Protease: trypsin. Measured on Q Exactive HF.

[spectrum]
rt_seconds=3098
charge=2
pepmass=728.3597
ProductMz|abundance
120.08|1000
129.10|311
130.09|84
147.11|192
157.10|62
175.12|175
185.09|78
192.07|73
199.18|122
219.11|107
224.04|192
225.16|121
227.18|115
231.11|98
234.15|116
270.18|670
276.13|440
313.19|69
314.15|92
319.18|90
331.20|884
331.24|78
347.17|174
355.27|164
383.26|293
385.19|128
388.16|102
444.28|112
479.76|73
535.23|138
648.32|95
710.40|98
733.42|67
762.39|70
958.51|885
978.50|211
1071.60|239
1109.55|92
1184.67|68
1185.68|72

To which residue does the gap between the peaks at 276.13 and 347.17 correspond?
Observed difference: 71.04. Matching residue: alanine (A). Residue mass: 71.04.

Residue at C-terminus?
Lysine, symbol K.

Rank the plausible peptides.
GAFAMGGMAAFIPSK
ID confidence: 99%

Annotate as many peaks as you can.
120.08 immonium F; 331.20 y3+; 276.13 b3+; 129.10 y1-H2O+; 978.50 y10+; 147.11 y1+; 347.17 b4+; 535.23 b6+; 234.15 y2+; 444.28 y4+; 219.11 internal AF; 1109.55 y11+; 319.18 a4+; 130.09 y1-NH3+; 185.09 internal PS; 313.19 y3-H2O+; 733.42 y7+
Likely interfering peptide: GVIILPVNTLMQR (2+), giving 157.10 b2+; 175.12 y1+; 270.18 b3+; 383.26 b4+; 762.39 y6+; 958.51 y8+; 1071.60 y9+